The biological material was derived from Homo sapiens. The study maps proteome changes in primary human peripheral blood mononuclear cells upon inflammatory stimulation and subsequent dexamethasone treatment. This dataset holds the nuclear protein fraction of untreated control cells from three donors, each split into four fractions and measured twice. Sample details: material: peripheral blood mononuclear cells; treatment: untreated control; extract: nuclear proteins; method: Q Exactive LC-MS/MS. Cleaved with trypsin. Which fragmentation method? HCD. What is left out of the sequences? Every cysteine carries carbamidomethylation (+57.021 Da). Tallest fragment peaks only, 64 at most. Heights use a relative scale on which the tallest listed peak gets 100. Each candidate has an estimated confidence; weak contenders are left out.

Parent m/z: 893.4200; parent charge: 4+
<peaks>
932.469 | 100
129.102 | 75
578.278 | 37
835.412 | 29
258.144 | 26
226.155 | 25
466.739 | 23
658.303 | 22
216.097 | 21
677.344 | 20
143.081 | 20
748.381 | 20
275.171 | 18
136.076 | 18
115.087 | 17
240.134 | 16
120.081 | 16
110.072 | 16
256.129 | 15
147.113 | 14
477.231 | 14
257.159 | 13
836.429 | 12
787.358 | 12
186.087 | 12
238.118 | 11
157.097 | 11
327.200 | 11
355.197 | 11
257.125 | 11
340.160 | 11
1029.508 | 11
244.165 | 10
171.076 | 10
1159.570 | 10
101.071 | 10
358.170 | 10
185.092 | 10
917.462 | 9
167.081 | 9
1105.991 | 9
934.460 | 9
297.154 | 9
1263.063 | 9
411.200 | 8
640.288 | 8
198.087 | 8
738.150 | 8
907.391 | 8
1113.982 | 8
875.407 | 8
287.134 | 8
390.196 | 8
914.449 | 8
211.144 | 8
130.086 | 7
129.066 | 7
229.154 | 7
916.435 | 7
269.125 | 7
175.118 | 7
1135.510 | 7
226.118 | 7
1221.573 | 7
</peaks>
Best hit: AANTATEEKLVCSGENDNHGQIAN[+0.9840]LPSAVTSDQK
Confidence in the match: tentative, 55%
Runners-up: AANTATEEKLVCSGENDNHGQIANLPSAVTSDQK via the M+1 peak (doubtful, 10%); AANTATEEKLVCSGENDN[+0.9840]HGQIANLPSAVTSDQK (doubtful, 10%); AANTATEEKLVCSGEN[+0.9840]DNHGQIANLPSAVTSDQK (doubtful, 10%); something else (doubtful, 15%)
Precursor neutral mass: 3569.651 Da
Fragment annotation for the first candidate:
<peaks>
932.469 | 100 [y9]
129.102 | 75 [y1-H2O]
578.278 | 37 [y5]
835.412 | 29 [y8]
258.144 | 26 [y2-NH3]
226.155 | 25 [unknown]
466.739 | 23 [y9 2+]
658.303 | 22 [unknown]
216.097 | 21 [internal NT]
677.344 | 20 [y6]
143.081 | 20 [b2]
748.381 | 20 [y7]
275.171 | 18 [y2]
136.076 | 18 [unknown]
115.087 | 17 [a2]
240.134 | 16 [unknown]
120.081 | 16 [unknown]
110.072 | 16 [imm. H]
256.129 | 15 [internal PSA]
147.113 | 14 [y1]
477.231 | 14 [y4]
257.159 | 13 [y2-H2O]
836.429 | 12 [unknown]
787.358 | 12 [unknown]
186.087 | 12 [internal AN]
238.118 | 11 [internal PSA-H2O]
157.097 | 11 [internal PS-CO]
327.200 | 11 [unknown]
355.197 | 11 [internal PSAV]
257.125 | 11 [b3]
340.160 | 11 [b4-H2O]
1029.508 | 11 [b10]
244.165 | 10 [unknown]
171.076 | 10 [unknown]
1159.570 | 10 [unknown]
101.071 | 10 [imm. Q]
358.170 | 10 [b4]
185.092 | 10 [internal PS]
917.462 | 9 [unknown]
167.081 | 9 [internal PS-H2O]
1105.991 | 9 [unknown]
934.460 | 9 [unknown]
297.154 | 9 [unknown]
1263.063 | 9 [y24-NH3 2+]
411.200 | 8 [b5-H2O]
640.288 | 8 [unknown]
198.087 | 8 [internal NT-H2O]
738.150 | 8 [unknown]
907.391 | 8 [unknown]
1113.982 | 8 [b21 2+]
875.407 | 8 [unknown]
287.134 | 8 [internal ANT]
390.196 | 8 [y3]
914.449 | 8 [y9-H2O]
211.144 | 8 [internal LP]
130.086 | 7 [y1-NH3]
129.066 | 7 [unknown]
229.154 | 7 [unknown]
916.435 | 7 [b9]
269.125 | 7 [internal ANT-H2O]
175.118 | 7 [unknown]
1135.510 | 7 [unknown]
226.118 | 7 [unknown]
1221.573 | 7 [unknown]
</peaks>